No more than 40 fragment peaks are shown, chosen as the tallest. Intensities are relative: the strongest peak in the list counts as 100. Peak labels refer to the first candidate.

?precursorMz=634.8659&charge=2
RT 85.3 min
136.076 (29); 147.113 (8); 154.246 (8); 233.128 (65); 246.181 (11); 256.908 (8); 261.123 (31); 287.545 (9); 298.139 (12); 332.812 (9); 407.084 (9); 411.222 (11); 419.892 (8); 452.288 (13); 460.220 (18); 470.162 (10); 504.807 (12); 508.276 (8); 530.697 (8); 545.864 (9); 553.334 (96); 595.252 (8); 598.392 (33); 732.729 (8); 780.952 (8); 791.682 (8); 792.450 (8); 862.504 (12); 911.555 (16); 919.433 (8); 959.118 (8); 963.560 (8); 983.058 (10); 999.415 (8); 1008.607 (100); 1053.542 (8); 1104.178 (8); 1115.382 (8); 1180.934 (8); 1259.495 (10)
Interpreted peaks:
147.113,y(1)
246.181,y(2)
598.392,y(6)
911.555,y(9)
1008.607,y(10)
504.807,y(10)^2
553.334,y(11)^2
261.123,b(2)
233.128,a(2)
298.139,int. PAE
411.222,int. PAEI
452.288,int. PAALV
508.276,int. PPAEI
136.076,imm Y
Suggested sequence: YPPAEIPAALVK (99%)
Chemical formula: C61H97N13O16
Monoisotopic mass: 1267.7176 Da
Share of listed intensity explained: 66%
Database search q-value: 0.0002
Source protein: Uncharacterized protein (CHLRE_11g467773v5, A8JC06)
Residues: 124-135
Species: Chlamydomonas reinhardtii

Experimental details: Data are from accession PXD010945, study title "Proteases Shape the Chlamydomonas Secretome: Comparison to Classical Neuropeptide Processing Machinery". The sample analysed here came from Chlamydomonas reinhardtii. The sample: material: soluble secretome of mating gametes; extract: SDS-PAGE gel slice, tryptic digest. Proteins were proteolysed with trypsin. Acquired on Orbitrap Fusion.